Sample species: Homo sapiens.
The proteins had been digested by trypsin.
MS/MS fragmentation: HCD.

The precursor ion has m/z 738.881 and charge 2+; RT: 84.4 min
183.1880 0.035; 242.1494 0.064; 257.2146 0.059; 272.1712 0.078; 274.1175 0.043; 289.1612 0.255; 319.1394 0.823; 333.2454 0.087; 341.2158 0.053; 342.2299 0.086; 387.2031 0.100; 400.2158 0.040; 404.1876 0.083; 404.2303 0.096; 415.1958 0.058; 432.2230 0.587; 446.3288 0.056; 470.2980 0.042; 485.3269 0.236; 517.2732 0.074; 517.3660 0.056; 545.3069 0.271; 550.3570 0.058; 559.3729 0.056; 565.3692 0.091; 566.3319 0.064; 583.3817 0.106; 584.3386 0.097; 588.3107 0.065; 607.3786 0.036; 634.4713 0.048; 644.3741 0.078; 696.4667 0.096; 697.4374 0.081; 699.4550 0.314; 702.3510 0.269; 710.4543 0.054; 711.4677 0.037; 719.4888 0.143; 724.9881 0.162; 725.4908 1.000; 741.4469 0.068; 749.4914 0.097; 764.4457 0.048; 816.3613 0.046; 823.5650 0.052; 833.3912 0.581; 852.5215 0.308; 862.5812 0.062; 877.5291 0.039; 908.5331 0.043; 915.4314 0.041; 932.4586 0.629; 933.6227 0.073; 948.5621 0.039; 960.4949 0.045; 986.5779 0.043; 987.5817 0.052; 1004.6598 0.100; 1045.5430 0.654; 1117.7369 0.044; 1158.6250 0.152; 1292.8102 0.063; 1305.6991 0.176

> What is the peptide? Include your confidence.
(carb)-QFILVMNALDNR
ID confidence: 99%

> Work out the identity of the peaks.
y2+ at 289.1612, b2+ at 319.1394, y3+ at 404.1876, a3+ at 404.2303, b3-NH3+ at 415.1958, b3+ at 432.2230, y4+ at 517.2732, b4+ at 545.3069, y5+ at 588.3107, b5+ at 644.3741, y6+ at 702.3510, y7-NH3+ at 816.3613, y7+ at 833.3912, y8-NH3+ at 915.4314, y8+ at 932.4586, b8+ at 960.4949, y9+ at 1045.5430, y10+ at 1158.6250, y11+ at 1305.6991

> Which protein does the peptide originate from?
SUMO-activating enzyme subunit 2 (UBA2, Q9UBT2), residues 108 to 119.

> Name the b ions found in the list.
b2, b3, b4, b5 and b8.

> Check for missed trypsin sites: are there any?
Zero missed sites.

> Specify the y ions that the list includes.
y2, y3, y4, y5, y6, y7, y8, y9, y10 and y11.